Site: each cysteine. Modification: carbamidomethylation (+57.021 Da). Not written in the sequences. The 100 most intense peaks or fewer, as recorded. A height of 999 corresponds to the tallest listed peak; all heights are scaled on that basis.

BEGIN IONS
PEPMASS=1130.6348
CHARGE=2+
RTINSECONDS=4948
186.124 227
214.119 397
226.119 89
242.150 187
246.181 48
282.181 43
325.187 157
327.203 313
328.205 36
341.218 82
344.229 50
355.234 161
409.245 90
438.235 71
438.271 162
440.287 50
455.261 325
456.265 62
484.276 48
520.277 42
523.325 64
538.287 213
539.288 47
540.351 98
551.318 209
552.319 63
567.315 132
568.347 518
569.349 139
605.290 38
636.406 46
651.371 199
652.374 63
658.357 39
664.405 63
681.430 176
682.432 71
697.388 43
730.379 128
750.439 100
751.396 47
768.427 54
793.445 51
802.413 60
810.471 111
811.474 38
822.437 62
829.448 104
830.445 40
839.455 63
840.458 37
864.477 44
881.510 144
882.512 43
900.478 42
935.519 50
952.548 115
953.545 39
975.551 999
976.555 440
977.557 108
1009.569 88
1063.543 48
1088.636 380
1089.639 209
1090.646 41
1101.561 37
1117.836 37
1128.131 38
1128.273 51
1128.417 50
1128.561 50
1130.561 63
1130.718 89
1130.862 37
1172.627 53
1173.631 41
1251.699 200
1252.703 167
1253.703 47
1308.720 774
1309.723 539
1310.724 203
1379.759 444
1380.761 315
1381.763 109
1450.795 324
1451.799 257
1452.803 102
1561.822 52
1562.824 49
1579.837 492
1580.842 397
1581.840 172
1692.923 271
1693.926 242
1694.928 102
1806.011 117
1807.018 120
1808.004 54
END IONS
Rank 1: NVLQLIEAAGYLPQVIEYVK
Probability: 0.99
PTMs: none
Molecular formula: C106H170N24O30
Calculated mass: 2259.2515 Da
Share of listed intensity explained: 90%
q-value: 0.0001
Residues the ladder does not order: N1-V2, P13-Q14, V19-K20
Peak assignments:
186.124  a2
214.119  b2
226.119  PQ internal
242.150  LQ internal
246.181  y2
325.187  PQV internal
327.203  b3
328.205  b3 isotope
341.218  VLQ internal
355.234  LQL internal
409.245  y3
438.235  b4-NH3
438.271  LPQV internal
455.261  b4
456.265  b4 isotope
484.276  QLIE internal
520.277  y4-H2O
538.287  y4
539.288  y4 isotope
540.351  a5
551.318  b5-NH3
552.319  b5-NH3 isotope
567.315  PQVIE internal
568.347  b5
569.349  b5 isotope
651.371  y5
652.374  y5 isotope
664.405  b6-NH3
681.430  b6
682.432  b6 isotope
730.379  PQVIEY internal
750.439  y6
793.445  b7-NH3
810.471  b7
811.474  b7 isotope
864.477  b8-NH3
881.510  b8
882.512  b8 isotope
935.519  b9-NH3
952.548  b9
953.545  b9 isotope
975.551  y8
976.555  y8 isotope
977.557  y8 2nd isotope
1009.569  b10
1088.636  y9
1089.639  y9 isotope
1090.646  y9 2nd isotope
1172.627  b11
1173.631  b11 isotope
1251.699  y10
1252.703  y10 isotope
1253.703  y10 2nd isotope
1308.720  y11
1309.723  y11 isotope
1310.724  y11 2nd isotope
1379.759  y12
1380.761  y12 isotope
1381.763  y12 2nd isotope
1450.795  y13
1451.799  y13 isotope
1452.803  y13 2nd isotope
1561.822  y14-H2O
1562.824  y14-H2O isotope
1579.837  y14
1580.842  y14 isotope
1581.840  y14 2nd isotope
1692.923  y15
1693.926  y15 isotope
1694.928  y15 2nd isotope
1806.011  y16
1807.018  y16 isotope

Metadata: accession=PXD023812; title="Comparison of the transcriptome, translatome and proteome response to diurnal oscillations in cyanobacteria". Species of origin: Synechocystis sp. PCC 6803 substr. GT-I. Sample conditions: strain: PCC 6803 substrain GT-I; material: cells; medium: BG-11; setting: turbidostat photobioreactor, artificial day-night light regime, 7% CO2. Cleavage enzyme: trypsin. Fragment spectra were generated by HCD and measured on Q Exactive HF.